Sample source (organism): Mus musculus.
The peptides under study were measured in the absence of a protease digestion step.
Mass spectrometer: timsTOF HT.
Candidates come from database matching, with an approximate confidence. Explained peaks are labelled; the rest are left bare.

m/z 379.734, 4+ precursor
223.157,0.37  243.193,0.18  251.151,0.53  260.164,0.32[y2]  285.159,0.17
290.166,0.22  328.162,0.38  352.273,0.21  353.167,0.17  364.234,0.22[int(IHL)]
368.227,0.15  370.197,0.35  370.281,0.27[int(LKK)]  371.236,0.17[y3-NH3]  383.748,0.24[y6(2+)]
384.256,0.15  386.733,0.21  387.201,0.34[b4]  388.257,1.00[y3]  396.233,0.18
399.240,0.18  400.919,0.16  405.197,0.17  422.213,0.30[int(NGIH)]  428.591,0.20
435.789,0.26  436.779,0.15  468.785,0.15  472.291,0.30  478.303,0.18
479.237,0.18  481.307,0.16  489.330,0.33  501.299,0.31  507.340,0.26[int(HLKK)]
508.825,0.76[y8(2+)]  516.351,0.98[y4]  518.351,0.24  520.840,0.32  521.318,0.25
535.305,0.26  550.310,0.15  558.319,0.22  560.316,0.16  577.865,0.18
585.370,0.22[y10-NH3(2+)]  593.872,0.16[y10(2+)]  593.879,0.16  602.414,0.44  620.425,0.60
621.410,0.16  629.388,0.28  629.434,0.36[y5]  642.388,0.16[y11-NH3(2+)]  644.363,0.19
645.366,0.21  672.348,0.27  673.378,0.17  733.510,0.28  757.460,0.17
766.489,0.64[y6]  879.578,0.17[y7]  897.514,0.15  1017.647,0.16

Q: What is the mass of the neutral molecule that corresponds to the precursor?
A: Neutral mass = 4 × (m/z − 1.00728) = 1514.907 Da.

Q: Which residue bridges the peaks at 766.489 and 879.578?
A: A residue mass of 113.084, that of leucine or isoleucine (L/I), matches the observed gap of 113.089.

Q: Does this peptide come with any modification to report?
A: No, nothing to report.

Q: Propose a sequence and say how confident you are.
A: SKNGIHLHLKKLQ
Reliability: secure